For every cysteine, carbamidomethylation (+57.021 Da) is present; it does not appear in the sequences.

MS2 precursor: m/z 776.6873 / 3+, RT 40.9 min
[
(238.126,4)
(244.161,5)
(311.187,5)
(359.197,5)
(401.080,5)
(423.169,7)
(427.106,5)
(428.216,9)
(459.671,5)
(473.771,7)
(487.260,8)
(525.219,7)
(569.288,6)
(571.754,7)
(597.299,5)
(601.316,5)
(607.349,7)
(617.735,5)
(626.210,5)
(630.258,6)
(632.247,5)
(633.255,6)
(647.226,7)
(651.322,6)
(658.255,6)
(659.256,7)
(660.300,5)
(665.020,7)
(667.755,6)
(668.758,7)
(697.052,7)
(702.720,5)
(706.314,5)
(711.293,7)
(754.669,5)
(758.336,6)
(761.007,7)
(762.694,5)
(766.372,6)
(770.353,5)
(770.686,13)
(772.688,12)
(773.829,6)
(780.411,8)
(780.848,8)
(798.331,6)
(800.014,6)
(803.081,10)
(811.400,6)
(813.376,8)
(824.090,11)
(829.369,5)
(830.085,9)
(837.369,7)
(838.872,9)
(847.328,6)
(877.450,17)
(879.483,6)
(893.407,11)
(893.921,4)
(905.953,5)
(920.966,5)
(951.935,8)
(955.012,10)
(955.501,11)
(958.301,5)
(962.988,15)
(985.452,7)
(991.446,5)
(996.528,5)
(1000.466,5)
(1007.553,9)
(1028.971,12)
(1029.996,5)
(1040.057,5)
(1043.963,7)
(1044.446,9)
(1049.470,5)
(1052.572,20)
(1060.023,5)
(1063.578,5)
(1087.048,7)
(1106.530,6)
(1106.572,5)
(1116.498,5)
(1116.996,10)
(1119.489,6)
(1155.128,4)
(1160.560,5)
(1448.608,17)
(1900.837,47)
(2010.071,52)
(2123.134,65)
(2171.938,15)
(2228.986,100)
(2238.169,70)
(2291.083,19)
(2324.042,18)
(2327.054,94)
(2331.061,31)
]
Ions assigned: 359.20 (y3), 766.37 (y6), 893.41 (y15++), 1900.84 (y16), 1000.47 (y17++), 1028.97 (y18++), 2171.94 (y19), 2228.99 (y20), 428.22 (b5), 706.31 (b7), 985.45 (b18++), 991.45 (y17-H2O++), 630.26 (b12-H2O++), 770.69 (prec-H2O+++)
Candidate sequences:
1) VGDGVDYTMDHSTAIYLMDPK (90%)
Modifications: none | Elemental formula: C101H154N24O35S2 | Monoisotopic mass: 2327.0450 Da | Explained intensity: 22% | Backbone bonds with an ion: 9 of 20 | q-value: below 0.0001 | From protein: SCO1/SenC family protein (CCNA_00249, A0A0H3C446) | Residues: 149-169 | Taxon: Caulobacter vibrioides | Neutral mass: 2327.040 Da | Order taken from the database: T8-I15, Y16-M18, D19-K21

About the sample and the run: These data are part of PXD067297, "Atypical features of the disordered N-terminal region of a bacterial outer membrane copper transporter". Source species: Caulobacter vibrioides NA1000. The digest was prepared with trypsin. Spectra were acquired on timsTOF Pro.